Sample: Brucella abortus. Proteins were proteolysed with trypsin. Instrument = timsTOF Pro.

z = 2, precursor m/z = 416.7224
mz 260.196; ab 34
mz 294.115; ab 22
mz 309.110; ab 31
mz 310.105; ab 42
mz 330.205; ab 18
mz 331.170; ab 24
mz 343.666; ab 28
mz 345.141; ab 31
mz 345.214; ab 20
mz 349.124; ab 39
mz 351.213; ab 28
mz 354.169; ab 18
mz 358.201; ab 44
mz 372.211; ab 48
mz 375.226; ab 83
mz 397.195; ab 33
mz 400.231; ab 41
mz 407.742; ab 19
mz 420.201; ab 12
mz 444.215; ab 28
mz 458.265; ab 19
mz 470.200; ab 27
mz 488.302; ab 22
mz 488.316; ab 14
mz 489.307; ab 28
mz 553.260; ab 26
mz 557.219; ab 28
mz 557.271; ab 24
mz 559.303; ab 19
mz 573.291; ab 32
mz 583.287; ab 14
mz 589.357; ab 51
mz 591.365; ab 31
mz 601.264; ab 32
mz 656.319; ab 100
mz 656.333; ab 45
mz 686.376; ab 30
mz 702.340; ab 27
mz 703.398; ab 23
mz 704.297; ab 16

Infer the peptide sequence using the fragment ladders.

The precursor at m/z 416.7224 with charge 2+ has a neutral mass of 831.430 Da.

Reading from the C-terminal end, the y series starts at water plus a proton (19.018):
y2 260.196: +241.178 = a gap that fits K + L/I (order open)
y3 375.226: +115.030 = D
y4 488.302: +113.076 = L/I
y5 589.357: +101.055 = T
y6 703.398: +114.041 = N
Last y -> MH+ (whole peptide): 129.04 = E

So far the sequence reads ENTLD<241.178>, with masses in place of the unread parts. I and L are not distinguished.

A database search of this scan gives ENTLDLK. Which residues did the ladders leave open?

241.178: LK, 241.179 by calculation
Total: 831.434 Da calculated, 831.430 Da from the precursor.

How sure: 99%
Marked peaks: 260.196 y2, 345.141 b3, 358.201 y3-NH3, 375.226 y3, 488.302 y4, 589.357 y5, 686.376 y6-NH3, 703.398 y6